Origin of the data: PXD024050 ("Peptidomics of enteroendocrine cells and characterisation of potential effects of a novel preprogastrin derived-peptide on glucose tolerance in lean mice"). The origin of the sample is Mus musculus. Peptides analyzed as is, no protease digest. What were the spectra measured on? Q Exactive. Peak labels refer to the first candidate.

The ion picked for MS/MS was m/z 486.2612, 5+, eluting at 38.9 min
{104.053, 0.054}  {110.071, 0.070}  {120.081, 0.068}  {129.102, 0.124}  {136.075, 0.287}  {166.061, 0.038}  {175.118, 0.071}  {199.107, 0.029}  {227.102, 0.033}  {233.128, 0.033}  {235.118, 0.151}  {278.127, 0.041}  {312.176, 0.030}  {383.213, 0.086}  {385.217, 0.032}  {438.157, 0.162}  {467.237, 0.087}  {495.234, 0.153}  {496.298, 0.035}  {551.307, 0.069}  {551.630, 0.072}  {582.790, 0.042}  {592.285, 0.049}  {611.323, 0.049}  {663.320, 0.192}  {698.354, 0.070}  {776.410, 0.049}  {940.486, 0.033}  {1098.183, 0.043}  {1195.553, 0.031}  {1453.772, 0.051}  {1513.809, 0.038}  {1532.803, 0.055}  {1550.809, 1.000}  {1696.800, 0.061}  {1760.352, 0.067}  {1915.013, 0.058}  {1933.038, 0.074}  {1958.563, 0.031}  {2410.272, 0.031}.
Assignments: 175.118: y1, 312.176: y2, 383.213: y3, 496.298: y4, 611.323: y5, 698.354: y6, 940.486: y8, 1453.772: y12, 1550.809: y13, 1933.038: y17, 235.118: b2, 495.234: b4, 592.285: b5, 663.320: b6, 776.410: b7, 1532.803: y13-H2O, 1915.013: y17-H2O, 467.237: a4, 199.107: int(TP), 227.102: int(PE), 110.071: imm. H, 136.075: imm. Y
Best match: PHPYPALTPEQKKELSDIAHR (confidence 99%)
Theoretical neutral mass: 2426.2706 Da | Cleavages seen: 14 of 20 | Measured neutral mass: 2426.270 Da